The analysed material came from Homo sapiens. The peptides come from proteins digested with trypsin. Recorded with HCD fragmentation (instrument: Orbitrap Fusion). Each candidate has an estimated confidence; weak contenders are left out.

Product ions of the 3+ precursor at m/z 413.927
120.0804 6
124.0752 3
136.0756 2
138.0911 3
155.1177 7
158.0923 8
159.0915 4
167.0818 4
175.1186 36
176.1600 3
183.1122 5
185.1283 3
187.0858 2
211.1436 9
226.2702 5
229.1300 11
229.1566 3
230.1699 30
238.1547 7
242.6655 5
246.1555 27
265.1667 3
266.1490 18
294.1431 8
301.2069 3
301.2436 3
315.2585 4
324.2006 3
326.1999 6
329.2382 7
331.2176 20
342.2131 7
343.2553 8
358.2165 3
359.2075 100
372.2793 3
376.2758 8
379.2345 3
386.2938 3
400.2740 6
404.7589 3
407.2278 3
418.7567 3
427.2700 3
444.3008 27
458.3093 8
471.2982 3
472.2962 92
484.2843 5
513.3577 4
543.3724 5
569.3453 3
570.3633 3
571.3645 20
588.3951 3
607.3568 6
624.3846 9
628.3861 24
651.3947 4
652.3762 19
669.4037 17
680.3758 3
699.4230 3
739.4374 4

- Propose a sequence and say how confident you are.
  (tmt)-ELVQT(-h2o)VLAR (confidence 90%)

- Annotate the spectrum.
  472.2962  b2
175.1186  y1
230.1699  cleaved tag
444.3008  a2
246.1555  y2
331.2176  a1
571.3645  b3
652.3762  y6-NH3
669.4037  y6
229.1300  y2-NH3
458.3093  y4
158.0923  y1-NH3
155.1177  int(T(-h2o)V-CO)
342.2131  y3-NH3
326.1999  y6-H2O 2+
183.1122  int(T(-h2o)V)
543.3724  a3
651.3947  y6-H2O
185.1283  int(LA)
699.4230  b4

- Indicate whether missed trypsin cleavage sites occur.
  None.

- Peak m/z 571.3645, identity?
  Identity of m/z 571.3645: b3 - the first 3 residues (ELV), charge 1+.